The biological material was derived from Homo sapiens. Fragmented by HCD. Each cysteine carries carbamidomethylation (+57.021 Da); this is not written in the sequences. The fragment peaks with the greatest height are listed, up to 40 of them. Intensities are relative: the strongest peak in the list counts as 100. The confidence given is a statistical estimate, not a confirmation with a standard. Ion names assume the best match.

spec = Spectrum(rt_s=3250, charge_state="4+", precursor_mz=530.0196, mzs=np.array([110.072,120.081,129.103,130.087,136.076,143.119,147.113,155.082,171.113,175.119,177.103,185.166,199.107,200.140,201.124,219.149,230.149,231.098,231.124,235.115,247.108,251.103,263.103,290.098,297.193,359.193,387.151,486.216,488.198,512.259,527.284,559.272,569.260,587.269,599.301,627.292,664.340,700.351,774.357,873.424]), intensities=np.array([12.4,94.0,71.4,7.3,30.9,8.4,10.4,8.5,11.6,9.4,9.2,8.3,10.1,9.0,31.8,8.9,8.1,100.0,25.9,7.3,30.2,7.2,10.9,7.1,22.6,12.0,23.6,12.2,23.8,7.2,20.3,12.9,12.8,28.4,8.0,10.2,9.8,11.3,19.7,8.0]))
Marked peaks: y2+ 231.098 | y3+ 359.193 | y5+ 527.284 | y6+ 664.340 | b2+ 199.107 | b5+ 488.198 | b6+ 587.269 | b7+ 700.351 | b6-H2O+ 569.260 | a2+ 171.113 | a6+ 559.272 | int AK 200.140 | int TK 230.149 | int FD 263.103 | int SSD 290.098 | int PAK 297.193 | int PSSD 387.151 | int PSSDV 486.216 | int PSSDVL 599.301 | imm H 110.072 | imm F 120.081 | imm Y 136.076
Leading candidate: TPSSDVLVFDYTKHPAKPD - 90%
PTMs: none | Formula: C96H145N23O31 | Monoisotopic mass: 2116.0477 Da | Matched intensity: 63% | Protein's organism: Homo sapiens | Precursor neutral mass: 2116.049 Da